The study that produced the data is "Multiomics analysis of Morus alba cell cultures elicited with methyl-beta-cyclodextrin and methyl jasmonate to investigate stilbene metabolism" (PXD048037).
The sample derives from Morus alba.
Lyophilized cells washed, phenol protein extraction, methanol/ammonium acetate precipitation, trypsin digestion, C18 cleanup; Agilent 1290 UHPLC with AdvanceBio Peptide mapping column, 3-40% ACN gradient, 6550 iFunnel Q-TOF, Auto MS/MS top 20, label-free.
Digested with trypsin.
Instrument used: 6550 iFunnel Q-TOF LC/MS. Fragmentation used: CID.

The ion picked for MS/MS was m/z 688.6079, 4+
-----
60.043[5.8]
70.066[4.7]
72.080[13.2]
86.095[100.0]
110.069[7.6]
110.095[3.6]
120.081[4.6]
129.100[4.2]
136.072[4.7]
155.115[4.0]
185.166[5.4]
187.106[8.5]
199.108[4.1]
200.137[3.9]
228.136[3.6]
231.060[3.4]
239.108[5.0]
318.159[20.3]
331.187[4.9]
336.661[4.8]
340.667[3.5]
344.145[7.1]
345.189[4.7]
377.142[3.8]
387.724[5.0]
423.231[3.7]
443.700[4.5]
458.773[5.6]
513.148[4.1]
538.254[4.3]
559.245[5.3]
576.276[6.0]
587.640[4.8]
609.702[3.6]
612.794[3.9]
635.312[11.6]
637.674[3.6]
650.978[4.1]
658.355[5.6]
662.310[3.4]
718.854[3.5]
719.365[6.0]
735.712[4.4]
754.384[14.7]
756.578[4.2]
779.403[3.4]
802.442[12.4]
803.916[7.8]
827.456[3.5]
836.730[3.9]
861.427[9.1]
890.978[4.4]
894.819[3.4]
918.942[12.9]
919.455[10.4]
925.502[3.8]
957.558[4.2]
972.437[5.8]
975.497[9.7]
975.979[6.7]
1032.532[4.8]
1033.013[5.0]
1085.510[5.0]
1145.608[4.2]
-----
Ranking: {"AKDFNILLDDVAITHLSYSPEFSR": 0.99}
Elemental formula: C125H191N31O39 | Precursor error: +4.0 ppm | Share of listed intensity explained: 66% | Cleavages seen: 15 of 23 | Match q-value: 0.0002 | Protein match: Prohibitin (L484_017655, W9S8G3) | Precursor neutral mass: 2750.402 Da
Peak annotations:
60.04 imm(S)
70.07 imm(P)
72.08 imm(V)
86.10 imm(L/I)
110.07 imm(H)
120.08 imm(F)
200.14 b2
231.06 internal DD
318.16 y5 2+
344.15 internal LDD
345.19 b6 2+
377.14 internal DFN
423.23 internal AITH
538.25 y4
559.25 b5-NH3
576.28 b5
635.31 y5
658.36 b12 2+
662.31 y11 2+
718.85 y12 2+
754.38 y13 2+
802.44 b7
803.92 y14 2+
861.43 y15 2+
918.94 y16 2+
925.50 b17-NH3 2+
972.44 y8
975.50 y17 2+
1085.51 y9
1145.61 y20 2+